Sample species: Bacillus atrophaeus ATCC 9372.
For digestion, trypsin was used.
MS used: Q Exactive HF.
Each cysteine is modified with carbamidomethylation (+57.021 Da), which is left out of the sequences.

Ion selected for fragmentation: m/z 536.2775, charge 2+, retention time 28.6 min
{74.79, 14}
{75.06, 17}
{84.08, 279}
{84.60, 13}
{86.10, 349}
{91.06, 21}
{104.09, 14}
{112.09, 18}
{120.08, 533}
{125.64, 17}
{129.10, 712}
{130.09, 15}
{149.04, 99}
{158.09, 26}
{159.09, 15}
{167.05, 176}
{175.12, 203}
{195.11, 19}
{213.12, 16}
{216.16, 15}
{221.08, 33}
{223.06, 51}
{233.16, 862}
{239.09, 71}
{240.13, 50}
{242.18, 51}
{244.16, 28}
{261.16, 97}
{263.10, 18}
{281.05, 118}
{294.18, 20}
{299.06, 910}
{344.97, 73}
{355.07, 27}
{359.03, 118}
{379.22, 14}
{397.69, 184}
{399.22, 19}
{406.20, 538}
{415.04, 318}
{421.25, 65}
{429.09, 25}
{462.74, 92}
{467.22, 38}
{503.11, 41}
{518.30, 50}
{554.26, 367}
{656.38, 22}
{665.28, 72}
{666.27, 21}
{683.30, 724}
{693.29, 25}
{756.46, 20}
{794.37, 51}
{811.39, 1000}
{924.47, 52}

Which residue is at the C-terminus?
Arginine (R).

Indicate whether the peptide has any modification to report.
None.

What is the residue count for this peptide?
8 residues long.

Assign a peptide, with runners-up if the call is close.
FIKESYER - 99%

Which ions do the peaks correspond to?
[(84.08, "Imm-K-NH3"), (86.10, "Imm-L/I"), (112.09, "Imm-R-NH3"), (120.08, "Imm-F"), (158.09, "y1-NH3"), (175.12, "y1"), (233.16, "a2"), (242.18, "internal IK"), (261.16, "b2"), (397.69, "y6-NH3++"), (406.20, "y6++"), (462.74, "y7++"), (467.22, "y3"), (518.30, "b4"), (554.26, "y4"), (665.28, "y5-H2O"), (666.27, "y5-NH3"), (683.30, "y5"), (794.37, "y6-NH3"), (811.39, "y6"), (924.47, "y7")]

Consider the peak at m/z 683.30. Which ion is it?
The peak at m/z 683.30 is assigned to y5, which represents the last 5 residues (ESYER), charge 1+.

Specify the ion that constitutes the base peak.
The ion at m/z 811.39 is y6, corresponding to the last 6 residues (KESYER), charge 1+.

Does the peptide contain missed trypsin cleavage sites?
Number missed: 1, directly after K3.

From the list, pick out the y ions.
y1, y3, y4, y5, y6 and y7.